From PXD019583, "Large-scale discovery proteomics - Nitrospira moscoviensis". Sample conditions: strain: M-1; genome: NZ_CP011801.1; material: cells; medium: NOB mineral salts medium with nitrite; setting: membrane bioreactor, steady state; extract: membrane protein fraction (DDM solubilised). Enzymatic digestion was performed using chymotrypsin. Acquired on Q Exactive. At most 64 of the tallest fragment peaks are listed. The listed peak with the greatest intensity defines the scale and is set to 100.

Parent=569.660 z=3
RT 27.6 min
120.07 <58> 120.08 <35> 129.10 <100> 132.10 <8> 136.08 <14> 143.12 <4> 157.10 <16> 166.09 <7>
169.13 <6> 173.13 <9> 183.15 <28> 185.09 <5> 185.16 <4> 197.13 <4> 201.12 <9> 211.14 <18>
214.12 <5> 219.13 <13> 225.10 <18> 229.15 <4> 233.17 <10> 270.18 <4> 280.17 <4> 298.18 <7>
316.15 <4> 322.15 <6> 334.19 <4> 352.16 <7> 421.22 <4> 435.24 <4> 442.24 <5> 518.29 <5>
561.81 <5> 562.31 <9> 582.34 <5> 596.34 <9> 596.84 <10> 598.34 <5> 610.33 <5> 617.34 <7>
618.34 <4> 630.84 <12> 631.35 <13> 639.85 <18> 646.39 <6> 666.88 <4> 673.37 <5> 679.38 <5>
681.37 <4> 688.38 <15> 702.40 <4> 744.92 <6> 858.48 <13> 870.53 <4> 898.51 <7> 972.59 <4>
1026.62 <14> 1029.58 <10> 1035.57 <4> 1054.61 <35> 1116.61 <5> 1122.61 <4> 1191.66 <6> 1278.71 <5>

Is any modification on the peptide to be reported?
Nope.

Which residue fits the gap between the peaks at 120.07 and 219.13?
A gap of 99.06 fits valine (V), residue mass 99.07.

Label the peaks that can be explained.
y1 +T	120.07
y2 +V	219.13
b2 +GV	157.10
b3 +G	214.12
b6 +VER	598.34
b8 +IF	858.48
b10 +PV	1054.61
b11 +H	1191.66
b11++	596.34
b12 +S	1278.71
b12++	639.85
b13++ +P	688.38
b14++ +I	744.92
y2-H2O	201.12
b12-H2O++	630.84
b13-H2O++	679.38
a2	129.10
a10	1026.62
int(PV-CO)	169.13
int(PI-CO)	183.15
int(SP)	185.09
int(PV)	197.13
int(PI)	211.14
int(HS)	225.10
int(SPI-H2O)	280.17
int(SPI)	298.18
int(HSP)	322.15
int(PVH)	334.19
int(PVHS)	421.22
int(HSPI)	435.24
int(GVER)	442.24
int(PVHSPI)	631.35
imm. F	120.08
b11++ isotope	596.84

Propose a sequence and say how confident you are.
GVGVERIFPVHSPIVT (prob. 0.99)